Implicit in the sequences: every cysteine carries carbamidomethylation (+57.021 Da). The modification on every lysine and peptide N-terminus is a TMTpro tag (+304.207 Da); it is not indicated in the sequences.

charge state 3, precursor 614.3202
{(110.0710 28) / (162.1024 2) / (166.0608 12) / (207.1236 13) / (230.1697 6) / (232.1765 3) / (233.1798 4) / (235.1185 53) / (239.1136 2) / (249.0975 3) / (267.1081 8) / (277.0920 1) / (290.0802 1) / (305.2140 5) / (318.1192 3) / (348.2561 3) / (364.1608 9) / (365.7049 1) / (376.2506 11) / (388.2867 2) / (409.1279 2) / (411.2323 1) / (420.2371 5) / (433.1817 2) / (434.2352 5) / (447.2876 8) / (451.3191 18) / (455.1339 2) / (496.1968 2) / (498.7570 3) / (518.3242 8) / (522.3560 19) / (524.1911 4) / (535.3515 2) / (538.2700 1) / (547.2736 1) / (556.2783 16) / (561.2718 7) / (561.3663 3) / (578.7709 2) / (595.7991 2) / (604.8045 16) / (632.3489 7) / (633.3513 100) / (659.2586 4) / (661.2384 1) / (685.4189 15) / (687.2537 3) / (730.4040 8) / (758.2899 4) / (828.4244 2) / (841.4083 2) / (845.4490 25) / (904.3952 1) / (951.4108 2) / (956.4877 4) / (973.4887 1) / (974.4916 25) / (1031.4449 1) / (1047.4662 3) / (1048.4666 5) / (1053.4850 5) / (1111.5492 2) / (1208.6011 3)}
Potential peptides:
#1 AAADPHECYAK [99%]
Modifications: only the fixed ones
Theoretical neutral mass: 1839.9435 Da
Precursor error: -2.5 ppm
Share of listed intensity explained: 82%
Cleavages seen: 10 of 10
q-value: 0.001
Protein: Albumin (ALB, P02768)
Neutral mass: 1839.939 Da
Cleavage: one end was not made by the enzyme
Residues the ladder does not order: none
Labelled peaks: {"633.3513": "b4", "235.1185": "int(PH)", "110.0710": "imm. H", "974.4916": "y5", "845.4490": "y4", "522.3560": "y2", "451.3191": "y1", "604.8045": "y7^2", "556.2783": "y6^2", "685.4189": "y3", "207.1236": "int(PH-CO)", "376.2506": "b1", "364.1608": "int(PHE)", "267.1081": "int(HE)", "447.2876": "b2", "518.3242": "b3", "730.4040": "b5", "305.2140": "tag ion", "434.2352": "b6^2", "758.2899": "int(PHECYA)", "524.1911": "int(PHEC)", "956.4877": "y5-H2O", "498.7570": "b7^2", "687.2537": "int(PHECY)", "348.2561": "a1", "249.0975": "int(HE-H2O)", "1208.6011": "y7", "595.7991": "y7-H2O^2", "239.1136": "int(HE-CO)", "578.7709": "b8^2", "1111.5492": "y6", "828.4244": "y4-NH3", "547.2736": "y6-H2O^2", "290.0802": "int(EC)"}

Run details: Source species: Homo sapiens. The sample was digested using trypsin. The spectra come from Orbitrap Exploris 480, and fragmentation was by HCD.